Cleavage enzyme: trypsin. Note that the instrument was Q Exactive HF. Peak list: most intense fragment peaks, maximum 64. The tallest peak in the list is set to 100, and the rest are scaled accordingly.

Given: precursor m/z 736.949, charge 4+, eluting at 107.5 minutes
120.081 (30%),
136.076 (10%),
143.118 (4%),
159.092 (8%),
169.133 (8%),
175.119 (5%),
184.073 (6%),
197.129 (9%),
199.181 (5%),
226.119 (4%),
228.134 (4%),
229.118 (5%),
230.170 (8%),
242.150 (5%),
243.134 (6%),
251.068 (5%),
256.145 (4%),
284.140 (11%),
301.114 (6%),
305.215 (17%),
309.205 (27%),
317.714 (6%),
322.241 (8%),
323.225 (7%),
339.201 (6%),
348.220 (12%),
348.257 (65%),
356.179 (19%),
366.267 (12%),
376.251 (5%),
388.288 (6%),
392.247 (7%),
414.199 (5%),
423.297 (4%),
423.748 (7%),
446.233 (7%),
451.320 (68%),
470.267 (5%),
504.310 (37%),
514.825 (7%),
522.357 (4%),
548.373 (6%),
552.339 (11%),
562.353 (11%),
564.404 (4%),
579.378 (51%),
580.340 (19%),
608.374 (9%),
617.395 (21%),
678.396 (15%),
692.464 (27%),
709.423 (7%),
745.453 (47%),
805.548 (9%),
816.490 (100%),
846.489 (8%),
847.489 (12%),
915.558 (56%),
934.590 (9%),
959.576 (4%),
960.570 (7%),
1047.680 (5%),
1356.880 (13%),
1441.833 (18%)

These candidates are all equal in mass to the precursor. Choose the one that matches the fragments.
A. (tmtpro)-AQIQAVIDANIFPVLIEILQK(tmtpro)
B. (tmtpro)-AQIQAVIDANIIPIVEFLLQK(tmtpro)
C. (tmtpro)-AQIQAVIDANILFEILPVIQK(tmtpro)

Best fit: A
Looking at matched b and y ions, we get 14 for A, 11 for B and 10 for C.

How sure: 99%
Assigned peaks:
* 120.081 = Imm-F
* 169.133 = PV-28 internal
* 197.129 = PV internal
* 228.134 = NI internal
* 229.118 = ID internal
* 242.150 = QI internal
* 243.134 = IE internal
* 301.114 = DAN internal
* 305.215 = whole tag
* 348.257 = a1
* 376.251 = b1
* 414.199 = IDAN internal
* 423.297 = PVLI internal
* 451.320 = y1
* 504.310 = b2
* 552.339 = PVLIE internal
* 562.353 = y2-17
* 579.378 = y2
* 617.395 = b3
* 692.464 = y3
* 745.453 = b4
* 805.548 = y4
* 816.490 = b5
* 915.558 = b6
* 934.590 = y5
* 1047.680 = y6
* 1356.880 = y9
* 1441.833 = b11